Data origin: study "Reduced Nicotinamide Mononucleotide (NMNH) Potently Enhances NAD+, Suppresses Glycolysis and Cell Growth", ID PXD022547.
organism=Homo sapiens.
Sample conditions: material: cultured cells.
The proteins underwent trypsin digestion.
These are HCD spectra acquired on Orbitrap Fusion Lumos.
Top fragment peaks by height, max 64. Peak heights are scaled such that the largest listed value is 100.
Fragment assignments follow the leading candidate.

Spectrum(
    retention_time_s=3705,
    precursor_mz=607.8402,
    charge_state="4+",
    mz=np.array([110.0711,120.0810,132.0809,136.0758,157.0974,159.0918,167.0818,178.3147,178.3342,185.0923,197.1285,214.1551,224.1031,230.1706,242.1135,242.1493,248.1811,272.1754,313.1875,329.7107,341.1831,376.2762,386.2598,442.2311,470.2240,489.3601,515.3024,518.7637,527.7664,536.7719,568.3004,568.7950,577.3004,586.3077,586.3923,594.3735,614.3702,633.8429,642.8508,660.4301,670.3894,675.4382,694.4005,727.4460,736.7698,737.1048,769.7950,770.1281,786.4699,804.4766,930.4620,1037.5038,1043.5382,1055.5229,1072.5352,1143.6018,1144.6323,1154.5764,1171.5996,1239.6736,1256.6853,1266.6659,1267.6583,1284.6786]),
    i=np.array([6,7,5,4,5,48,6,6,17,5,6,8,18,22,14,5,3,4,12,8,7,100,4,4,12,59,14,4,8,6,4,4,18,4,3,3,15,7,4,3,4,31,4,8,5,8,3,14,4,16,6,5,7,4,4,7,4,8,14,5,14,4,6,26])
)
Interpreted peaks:
- 376.2762: y1
- 489.3601: y2
- 159.0918: W immonium
- 675.4382: y3
- 1284.6786: b13
- 230.1706: whole tag
- 577.3004: b12-H2O++
- 224.1031: internal PSG-H2O
- 804.4766: y4
- 1171.5996: b12
- 1256.6853: a13
- 242.1135: internal PSG
- 515.3024: y7-H2O++
- 470.2240: internal PSGVE
- 1154.5764: b12-NH3
- 329.7107: y3-NH3++
- 214.1551: a2
- 527.7664: b11-H2O++
- 633.8429: b13-H2O++
- 341.1831: internal PSGV
- 1267.6583: b13-NH3
- 167.0818: internal PS-H2O
- 536.7719: b11++
- 157.0974: internal GV
- 185.0923: internal PS
- 242.1493: b2
- 1266.6659: b13-H2O
- 670.3894: y10-NH3++
- 1072.5352: b11
- 586.3077: b12++
- 786.4699: y4-H2O
- 1055.5229: b11-NH3
- 642.8508: b13++
Top candidate: QLSSSGRPTASVIPSGVEWIK(+229.16) [90%]
PTMs: a TMT 6/10/11-plex tag on K21
Calculated monoisotopic mass: 2427.3325 Da
Precursor mass error: -0.3 ppm
Share of listed intensity explained: 73%
Bond coverage: 8 of 20
Protein: Sulfide:quinone oxidoreductase, mitochondrial (SQOR, Q9Y6N5)
Location: 95-115
Taxon: Homo sapiens
Measured neutral mass: 2427.332 Da
Order not shown by the fragments: Q1-L2, S3-S11, P14-V17